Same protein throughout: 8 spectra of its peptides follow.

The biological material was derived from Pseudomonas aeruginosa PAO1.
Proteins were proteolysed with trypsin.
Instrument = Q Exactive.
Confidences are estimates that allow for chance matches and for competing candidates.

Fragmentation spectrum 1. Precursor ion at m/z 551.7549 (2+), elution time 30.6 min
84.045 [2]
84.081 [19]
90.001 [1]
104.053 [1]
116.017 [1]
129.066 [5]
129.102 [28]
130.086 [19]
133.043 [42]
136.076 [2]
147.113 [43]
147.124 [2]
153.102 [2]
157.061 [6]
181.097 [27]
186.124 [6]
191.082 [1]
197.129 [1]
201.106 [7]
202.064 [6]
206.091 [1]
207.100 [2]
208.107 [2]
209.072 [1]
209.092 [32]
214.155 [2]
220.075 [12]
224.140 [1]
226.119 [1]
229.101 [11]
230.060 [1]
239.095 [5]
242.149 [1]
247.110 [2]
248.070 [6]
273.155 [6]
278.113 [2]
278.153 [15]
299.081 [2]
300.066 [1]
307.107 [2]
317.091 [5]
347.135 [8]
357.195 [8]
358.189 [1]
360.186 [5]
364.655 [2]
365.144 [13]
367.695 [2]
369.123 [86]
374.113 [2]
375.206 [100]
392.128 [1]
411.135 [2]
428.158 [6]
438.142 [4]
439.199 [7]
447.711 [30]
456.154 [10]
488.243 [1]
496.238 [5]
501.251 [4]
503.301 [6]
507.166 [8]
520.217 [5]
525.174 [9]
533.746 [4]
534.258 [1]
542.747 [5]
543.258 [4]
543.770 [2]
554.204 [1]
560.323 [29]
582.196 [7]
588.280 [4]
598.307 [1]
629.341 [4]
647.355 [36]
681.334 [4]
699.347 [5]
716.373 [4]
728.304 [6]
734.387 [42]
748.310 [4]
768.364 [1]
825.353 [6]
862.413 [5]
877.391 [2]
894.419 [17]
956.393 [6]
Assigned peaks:
mz,ion
147.11,y1 +K
278.15,y2 +M
375.21,y3 +P
503.30,y4 +K
560.32,y5 +G
647.36,y6 +S
734.39,y7 +S
367.70,y7(2+)
894.42,y8 +C(cam)
447.71,y8(2+)
496.24,y9(2+) +P
209.09,b2 +(pyro)-QP
369.12,b3 +C(cam)
456.15,b4 +S
728.30,b7 +SGK
364.66,b7(2+)
825.35,b8 +P
956.39,b9 +M
129.10,y1-18
130.09,y1-17
357.20,y3-18
629.34,y6-18
716.37,y7-18
877.39,y8-17
439.20,y8-17(2+)
191.08,b2-18
438.14,b4-18
525.17,b5-18
582.20,b6-18
84.05,a1
181.10,a2
428.16,a4
542.75,prec-18(2+)
186.12,internal-GK
201.11,internal-PM-28
220.08,internal-C(cam)S-28
229.10,internal-PM
230.06,internal-C(cam)S-18
248.07,internal-C(cam)S
273.16,internal-SGK
360.19,internal-SSGK
84.08,immonium K-17
104.05,immonium M
133.04,immonium C(cam)
Rank 1: (pyro)-QPC(cam)SSGKPMK
Reliability: confident, 99%

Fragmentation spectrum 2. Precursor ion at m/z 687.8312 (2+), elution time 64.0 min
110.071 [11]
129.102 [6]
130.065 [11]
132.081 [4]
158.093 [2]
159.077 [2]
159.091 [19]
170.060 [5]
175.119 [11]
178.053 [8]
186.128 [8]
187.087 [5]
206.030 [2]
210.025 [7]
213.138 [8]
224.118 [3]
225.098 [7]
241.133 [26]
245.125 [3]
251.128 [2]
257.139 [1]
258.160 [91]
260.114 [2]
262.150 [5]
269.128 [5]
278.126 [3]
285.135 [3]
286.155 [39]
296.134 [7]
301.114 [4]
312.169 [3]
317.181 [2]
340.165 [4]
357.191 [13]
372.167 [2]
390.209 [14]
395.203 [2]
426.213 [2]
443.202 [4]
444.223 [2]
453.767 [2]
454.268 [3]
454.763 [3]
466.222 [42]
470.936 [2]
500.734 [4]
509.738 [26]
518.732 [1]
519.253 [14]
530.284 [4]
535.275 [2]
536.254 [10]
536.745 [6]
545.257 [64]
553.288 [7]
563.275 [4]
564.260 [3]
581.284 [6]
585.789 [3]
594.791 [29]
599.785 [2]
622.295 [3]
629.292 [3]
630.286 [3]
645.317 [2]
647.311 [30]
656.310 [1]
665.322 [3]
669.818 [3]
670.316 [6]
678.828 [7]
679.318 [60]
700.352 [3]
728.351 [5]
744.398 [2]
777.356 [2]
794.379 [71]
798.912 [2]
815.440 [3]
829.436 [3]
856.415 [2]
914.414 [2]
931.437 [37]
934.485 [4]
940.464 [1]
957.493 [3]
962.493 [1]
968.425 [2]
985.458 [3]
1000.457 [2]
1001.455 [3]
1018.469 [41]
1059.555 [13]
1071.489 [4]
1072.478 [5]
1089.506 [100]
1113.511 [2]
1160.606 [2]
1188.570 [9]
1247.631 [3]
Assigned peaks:
mz,ion
175.12,y1 +R
262.15,y2 +S
390.21,y3 +Q
519.25,y4 +E
647.31,y5 +Q
794.38,y6 +F
931.44,y7 +H
466.22,y7(2+)
1018.47,y8 +S
509.74,y8(2+)
1089.51,y9 +A
545.26,y9(2+)
1188.57,y10 +V
594.79,y10(2+)
286.16,b2 +WV
357.19,b3 +A
444.22,b4 +S
581.28,b5 +H
728.35,b6 +F
856.42,b7 +Q
985.46,b8 +E
1113.51,b9 +Q
158.09,y1-17
245.13,y2-17
630.29,y5-17
777.36,y6-17
914.41,y7-17
1000.46,y8-18
500.73,y8-18(2+)
1071.49,y9-18
1072.48,y9-17
536.25,y9-18(2+)
536.75,y9-17(2+)
585.79,y10-18(2+)
426.21,b4-18
563.28,b5-18
968.43,b8-17
258.16,a2
553.29,a5
700.35,a6
678.83,prec-18(2+)
679.32,prec-17(2+)
159.08,internal-AS
225.10,internal-SH
257.14,internal-HF-28
278.13,internal-ASH-18
285.14,internal-HF
296.13,internal-ASH
372.17,internal-SHF
395.20,internal-VASH
443.20,internal-ASHF
110.07,immonium H
159.09,immonium W
Rank 1: WVASHFQEQSR
Reliability: confident, 99%
Apparently also in the isolation window: KSTPFAAQVAAER, charge 2, m/z 688.37; its peaks: b3 317.18, y7 744.40, y8 815.44, y10 1059.56, y11 1160.61, y12 1247.63

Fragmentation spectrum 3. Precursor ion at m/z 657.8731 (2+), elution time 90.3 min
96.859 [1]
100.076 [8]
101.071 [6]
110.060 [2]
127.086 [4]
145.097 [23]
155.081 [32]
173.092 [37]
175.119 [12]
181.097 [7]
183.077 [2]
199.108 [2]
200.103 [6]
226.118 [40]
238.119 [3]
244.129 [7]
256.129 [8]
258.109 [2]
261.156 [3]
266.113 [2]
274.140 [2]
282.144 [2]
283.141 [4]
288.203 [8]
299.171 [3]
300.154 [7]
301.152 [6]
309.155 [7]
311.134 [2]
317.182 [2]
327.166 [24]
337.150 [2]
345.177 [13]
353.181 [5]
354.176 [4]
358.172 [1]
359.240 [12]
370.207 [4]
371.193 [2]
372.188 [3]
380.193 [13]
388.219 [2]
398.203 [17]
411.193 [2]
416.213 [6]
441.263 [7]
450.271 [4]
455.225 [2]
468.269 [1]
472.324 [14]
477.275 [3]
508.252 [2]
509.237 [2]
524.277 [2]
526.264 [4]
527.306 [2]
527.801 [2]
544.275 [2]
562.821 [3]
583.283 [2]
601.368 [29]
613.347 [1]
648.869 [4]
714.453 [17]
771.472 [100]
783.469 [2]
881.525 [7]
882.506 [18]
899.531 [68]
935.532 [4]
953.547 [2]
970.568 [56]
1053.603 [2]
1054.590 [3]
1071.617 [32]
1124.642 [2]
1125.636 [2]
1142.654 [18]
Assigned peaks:
mz,ion
175.12,y1 +R
288.20,y2 +L
359.24,y3 +A
472.32,y4 +L
601.37,y5 +E
714.45,y6 +I
771.47,y7 +G
899.53,y8 +Q
450.27,y8(2+)
970.57,y9 +A
1071.62,y10 +T
1142.65,y11 +A
173.09,b2 +AT
244.13,b3 +A
345.18,b4 +T
416.21,b5 +A
544.28,b6 +Q
881.53,y8-18
882.51,y8-17
441.26,y8-18(2+)
953.55,y9-17
477.28,y9-17(2+)
1053.60,y10-18
1054.59,y10-17
527.31,y10-18(2+)
527.80,y10-17(2+)
1124.64,y11-18
1125.64,y11-17
562.82,y11-18(2+)
613.35,y12-18(2+)
155.08,b2-18
226.12,b3-18
327.17,b4-18
398.20,b5-18
526.26,b6-18
583.28,b7-18
145.10,a2
317.18,a4
388.22,a5
648.87,prec-18(2+)
200.10,internal-AQ
256.13,internal-TAT-18
274.14,internal-TAT
282.14,internal-GIE-18
283.14,internal-TAQ-18
299.17,internal-QGI
300.15,internal-GIE
301.15,internal-TAQ
358.17,internal-TAQG
370.21,internal-AQGI
372.19,internal-ATAQ
101.07,immonium Q
Rank 1: ATATAQGIELALR
Reliability: confident, 99%

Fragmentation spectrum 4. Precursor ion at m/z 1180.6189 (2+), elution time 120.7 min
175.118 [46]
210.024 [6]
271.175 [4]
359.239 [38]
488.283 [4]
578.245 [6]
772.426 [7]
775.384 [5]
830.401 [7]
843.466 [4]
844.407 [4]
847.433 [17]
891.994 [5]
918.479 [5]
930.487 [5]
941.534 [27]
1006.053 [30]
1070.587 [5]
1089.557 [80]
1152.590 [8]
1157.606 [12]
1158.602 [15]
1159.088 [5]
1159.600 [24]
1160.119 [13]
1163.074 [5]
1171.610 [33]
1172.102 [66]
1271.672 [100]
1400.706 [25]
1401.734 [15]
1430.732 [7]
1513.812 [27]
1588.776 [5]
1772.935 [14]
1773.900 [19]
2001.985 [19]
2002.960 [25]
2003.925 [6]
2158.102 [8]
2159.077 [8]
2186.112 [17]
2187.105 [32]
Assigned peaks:
mz,ion
175.12,y1 +R
359.24,y3 +AL
488.28,y4 +E
772.43,y7 +GQV
843.47,y8 +A
930.49,y9 +S
1271.67,y12 +PML
1400.71,y13 +E
1513.81,y14 +I
891.99,y16(2+) +LR
941.53,y17(2+) +V
1006.05,y18(2+) +E
1070.59,y19(2+) +E
578.25,b5
847.43,b7 +LR
1089.56,b9 +IE
1430.73,b12 +PML
1588.78,b14 +SA
1773.90,b16 +GQ
2001.99,b18 +VE
2186.11,b20 +AL
271.18,y2-17
1157.61,y11-17
830.40,b7-17
1171.61,prec-18(2+)
1172.10,prec-17(2+)
1158.60,y11-17+i
2187.11,b20+i
Rank 1: YGEEVLRIEPMLSAGQVEALR
Reliability: confident, 99%

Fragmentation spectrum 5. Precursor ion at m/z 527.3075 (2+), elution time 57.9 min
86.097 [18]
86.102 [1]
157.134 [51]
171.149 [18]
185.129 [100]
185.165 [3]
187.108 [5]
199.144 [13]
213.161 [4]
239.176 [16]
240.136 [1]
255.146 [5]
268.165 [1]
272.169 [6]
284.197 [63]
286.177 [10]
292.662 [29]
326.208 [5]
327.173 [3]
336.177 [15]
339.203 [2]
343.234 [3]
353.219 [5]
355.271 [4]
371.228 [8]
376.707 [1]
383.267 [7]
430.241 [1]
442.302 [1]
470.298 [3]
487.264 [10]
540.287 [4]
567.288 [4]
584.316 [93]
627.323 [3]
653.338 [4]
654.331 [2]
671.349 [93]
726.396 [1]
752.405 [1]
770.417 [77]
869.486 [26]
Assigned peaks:
mz,ion
272.17,y2 +PR
430.24,y4 +GT
487.26,y5 +G
584.32,y6 +P
292.66,y6(2+)
671.35,y7 +S
336.18,y7(2+)
770.42,y8 +V
869.49,y9 +V
185.13,b2 +AL
284.20,b3 +V
383.27,b4 +V
470.30,b5 +S
255.15,y2-17
567.29,y6-17
653.34,y7-18
327.17,y7-18(2+)
752.41,y8-18
376.71,y8-18(2+)
157.13,a2
355.27,a4
442.30,a5
171.15,internal-VV-28
185.17,internal-LV-28
187.11,internal-VS
199.14,internal-VV
213.16,internal-LV
268.17,internal-VVS-18
286.18,internal-VVS
86.10,immonium L/I
Rank 1: ALVVSPGGTPR
Reliability: confident, 99%

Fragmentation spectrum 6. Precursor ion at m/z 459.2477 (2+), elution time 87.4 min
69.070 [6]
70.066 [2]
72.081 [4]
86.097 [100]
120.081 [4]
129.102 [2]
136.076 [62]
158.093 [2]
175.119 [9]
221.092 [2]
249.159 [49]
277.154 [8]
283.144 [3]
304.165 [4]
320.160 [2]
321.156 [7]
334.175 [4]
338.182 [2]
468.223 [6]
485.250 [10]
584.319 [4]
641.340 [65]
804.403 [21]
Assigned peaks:
mz,ion
175.12,y1 +R
338.18,y2 +Y
485.25,y3 +F
584.32,y4 +V
641.34,y5 +G
804.40,y6 +Y
277.15,b2 +IY
334.18,b3 +G
158.09,y1-17
321.16,y2-17
468.22,y3-17
249.16,a2
221.09,internal-YG
304.17,internal-GVF
320.16,internal-YGV
72.08,immonium V
86.10,immonium L/I
120.08,immonium F
136.08,immonium Y
Rank 1: IYGVFYR
Reliability: confident, 99%

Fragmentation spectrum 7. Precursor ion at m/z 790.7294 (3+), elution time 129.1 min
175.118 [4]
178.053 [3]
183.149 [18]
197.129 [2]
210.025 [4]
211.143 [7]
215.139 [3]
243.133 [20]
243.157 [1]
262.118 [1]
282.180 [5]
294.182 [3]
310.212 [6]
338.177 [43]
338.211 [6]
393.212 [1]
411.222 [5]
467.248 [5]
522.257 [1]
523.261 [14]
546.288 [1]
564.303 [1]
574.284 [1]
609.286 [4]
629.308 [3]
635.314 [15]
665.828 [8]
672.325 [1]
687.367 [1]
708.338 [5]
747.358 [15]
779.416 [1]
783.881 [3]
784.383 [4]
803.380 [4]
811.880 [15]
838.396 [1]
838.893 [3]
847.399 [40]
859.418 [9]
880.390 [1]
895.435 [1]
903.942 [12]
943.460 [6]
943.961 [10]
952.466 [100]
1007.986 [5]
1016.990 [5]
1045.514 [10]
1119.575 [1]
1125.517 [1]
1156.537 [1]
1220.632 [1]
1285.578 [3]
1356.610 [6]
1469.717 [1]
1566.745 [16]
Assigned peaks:
mz,ion
175.12,y1 +R
779.42,y6
1045.51,y8 +HE
523.26,y8(2+)
609.29,y10(2+) +GD
665.83,y11(2+) +L
747.36,y12(2+) +Y
811.88,y13(2+) +E
847.40,y14(2+) +A
903.94,y15(2+) +L
952.47,y16(2+) +P
338.21,b3 +(pyro)-QLL
467.25,b4 +E
564.30,b5 +P
1016.99,b18(2+)
838.40,y14-18(2+)
838.89,y14-17(2+)
895.44,y15-17(2+)
943.46,y16-18(2+)
943.96,y16-17(2+)
546.29,b5-18
1007.99,b18-18(2+)
197.13,a2
310.21,a3
183.15,internal-PL-28
211.14,internal-PL
215.14,internal-LE-28
243.13,internal-LE
282.18,internal-PLA
411.22,internal-EPLA
574.28,internal-PLAEY
687.37,internal-PLAEYL
Rank 1: (pyro)-QLLEPLAEYLGDHEIGRDYR
Reliability: confident, 99%

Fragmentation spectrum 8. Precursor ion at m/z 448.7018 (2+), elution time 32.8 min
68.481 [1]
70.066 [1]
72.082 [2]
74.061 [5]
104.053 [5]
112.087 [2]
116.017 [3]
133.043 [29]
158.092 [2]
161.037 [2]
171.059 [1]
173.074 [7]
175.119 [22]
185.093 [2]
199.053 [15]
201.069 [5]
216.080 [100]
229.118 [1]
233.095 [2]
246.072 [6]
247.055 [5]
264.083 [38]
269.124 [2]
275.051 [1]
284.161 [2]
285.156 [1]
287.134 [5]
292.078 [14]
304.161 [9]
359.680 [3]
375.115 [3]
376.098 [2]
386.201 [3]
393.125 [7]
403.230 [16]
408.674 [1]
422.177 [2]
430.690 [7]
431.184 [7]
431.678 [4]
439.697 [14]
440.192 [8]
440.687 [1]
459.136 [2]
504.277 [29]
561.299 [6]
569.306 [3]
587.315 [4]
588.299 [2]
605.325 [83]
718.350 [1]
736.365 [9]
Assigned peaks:
mz,ion
175.12,y1 +R
304.16,y2 +E
403.23,y3 +V
504.28,y4 +T
605.33,y5 +T
736.37,y6 +M
292.08,b2 +C(cam)M
393.13,b3 +T
158.09,y1-17
287.13,y2-17
386.20,y3-17
587.32,y5-18
588.30,y5-17
718.35,y6-18
359.68,y6-18(2+)
375.12,b3-18
133.04,a1
264.08,a2
439.70,prec-18(2+)
440.19,prec-17(2+)
229.12,internal-VE
233.10,internal-MT
72.08,immonium V
74.06,immonium T
104.05,immonium M
112.09,immonium R-17
Rank 1: C(cam)MTTVER
Reliability: confident, 99%

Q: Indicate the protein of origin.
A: L-ornithine N(5)-monooxygenase (pvdA, Q51548).

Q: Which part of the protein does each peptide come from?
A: WVASHFQEQSR (115-125), YGEEVLRIEPMLSAGQVEALR (126-146), ALVVSPGGTPR (163-173), QPCSSGKPMK (200-209), IYGVFYR (296-302), CMTTVER (315-321), ATATAQGIELALR (322-334), QLLEPLAEYLGDHEIGRDYR (362-381).

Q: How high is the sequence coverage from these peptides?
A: 100 of 443 residues, which is 23%.